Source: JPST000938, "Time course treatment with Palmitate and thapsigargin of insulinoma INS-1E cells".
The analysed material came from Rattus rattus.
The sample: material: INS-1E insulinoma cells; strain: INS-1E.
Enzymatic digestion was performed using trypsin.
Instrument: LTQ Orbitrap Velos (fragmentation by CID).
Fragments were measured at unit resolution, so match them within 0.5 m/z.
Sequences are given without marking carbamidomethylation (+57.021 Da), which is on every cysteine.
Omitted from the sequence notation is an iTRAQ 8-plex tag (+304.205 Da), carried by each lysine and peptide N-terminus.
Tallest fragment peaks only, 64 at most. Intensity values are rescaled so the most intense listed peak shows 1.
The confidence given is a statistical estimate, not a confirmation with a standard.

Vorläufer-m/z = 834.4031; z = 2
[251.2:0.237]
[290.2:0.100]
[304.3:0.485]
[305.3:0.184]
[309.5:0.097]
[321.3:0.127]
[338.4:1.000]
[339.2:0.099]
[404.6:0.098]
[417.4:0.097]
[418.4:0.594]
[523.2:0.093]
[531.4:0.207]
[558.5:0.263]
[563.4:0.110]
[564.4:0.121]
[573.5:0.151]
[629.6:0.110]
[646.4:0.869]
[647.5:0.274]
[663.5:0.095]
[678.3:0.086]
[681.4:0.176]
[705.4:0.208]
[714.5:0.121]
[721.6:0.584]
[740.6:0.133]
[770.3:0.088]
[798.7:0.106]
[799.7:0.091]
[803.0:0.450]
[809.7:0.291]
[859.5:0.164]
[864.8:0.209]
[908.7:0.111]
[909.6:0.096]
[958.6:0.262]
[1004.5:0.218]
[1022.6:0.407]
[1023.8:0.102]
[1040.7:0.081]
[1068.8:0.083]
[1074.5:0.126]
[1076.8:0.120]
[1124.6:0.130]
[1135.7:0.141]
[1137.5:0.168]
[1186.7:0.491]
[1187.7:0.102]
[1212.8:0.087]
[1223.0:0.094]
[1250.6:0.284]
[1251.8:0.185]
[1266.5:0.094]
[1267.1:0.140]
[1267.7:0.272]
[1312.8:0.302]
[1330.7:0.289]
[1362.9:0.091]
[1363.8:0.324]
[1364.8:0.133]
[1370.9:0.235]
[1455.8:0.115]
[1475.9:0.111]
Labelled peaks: 338.4 [y(2) +YR], 859.5 [y(6)], 1022.6 [y(7) +Y], 1137.5 [y(8) +D], 1250.6 [y(9) +L], 418.4 [b(1) +L], 531.4 [b(2) +L], 646.4 [b(3) +D], 809.7 [b(4) +Y], 908.7 [b(5) +V], 1330.7 [b(8) +M(ox)CD], 321.3 [y(2)-NH3], 1004.5 [y(7)-H2O], 1312.8 [b(8)-H2O], 1475.9 [b(9)-H2O], 647.5 [b(3) M+1], 1251.8 [y(9) M+1]
Possible identities:
1) LLDYVM(ox)CDYR | confident
PTMs: oxidation on M6 | Neutral mass: 1666.792 Da | Order taken from the database: M6-D8, Y9-R10